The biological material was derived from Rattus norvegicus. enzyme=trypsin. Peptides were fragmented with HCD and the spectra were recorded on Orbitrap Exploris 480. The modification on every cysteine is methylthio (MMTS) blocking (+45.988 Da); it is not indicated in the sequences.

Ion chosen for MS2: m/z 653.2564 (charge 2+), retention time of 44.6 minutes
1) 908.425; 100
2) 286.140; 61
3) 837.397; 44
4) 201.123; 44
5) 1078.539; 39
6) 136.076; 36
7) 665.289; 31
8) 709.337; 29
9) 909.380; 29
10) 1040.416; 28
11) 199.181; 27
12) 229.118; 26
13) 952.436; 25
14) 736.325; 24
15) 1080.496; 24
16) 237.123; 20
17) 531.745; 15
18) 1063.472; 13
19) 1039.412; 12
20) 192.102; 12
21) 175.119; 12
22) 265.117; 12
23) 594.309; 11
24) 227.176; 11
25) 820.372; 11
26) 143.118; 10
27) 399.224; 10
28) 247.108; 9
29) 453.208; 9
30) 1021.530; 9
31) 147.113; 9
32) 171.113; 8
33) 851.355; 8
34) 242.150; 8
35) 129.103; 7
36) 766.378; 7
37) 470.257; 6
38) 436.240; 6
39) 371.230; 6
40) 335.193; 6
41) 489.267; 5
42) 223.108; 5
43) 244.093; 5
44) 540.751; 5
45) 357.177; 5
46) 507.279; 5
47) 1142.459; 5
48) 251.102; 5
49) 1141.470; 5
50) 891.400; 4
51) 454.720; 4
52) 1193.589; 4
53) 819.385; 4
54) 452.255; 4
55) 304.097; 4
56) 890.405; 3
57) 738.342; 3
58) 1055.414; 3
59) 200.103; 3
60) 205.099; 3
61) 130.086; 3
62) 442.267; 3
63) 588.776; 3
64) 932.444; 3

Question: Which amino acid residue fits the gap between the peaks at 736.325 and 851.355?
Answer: The spacing of 115.030 matches aspartate (D), whose residue mass is 115.027.

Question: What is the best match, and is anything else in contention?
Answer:
- YSM(ox)GDAPDYDR 99%

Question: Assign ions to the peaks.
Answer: 136.076 -> Imm-Y, 175.119 -> y1, 223.108 -> a2, 251.102 -> b2, 453.208 -> y3, 665.289 -> y5, 736.325 -> y6, 851.355 -> y7, 1055.414 -> y9
Likely co-fragmented peptide: DLGLAQDSATSTK, charge 2, m/z 653.83; its peaks: 147.113 -> y1, 229.118 -> b2, 286.140 -> b3, 335.193 -> y3, 399.224 -> b4, 436.240 -> y4, 507.279 -> y5, 594.309 -> y6, 709.337 -> y7, 837.397 -> y8, 1078.539 -> y11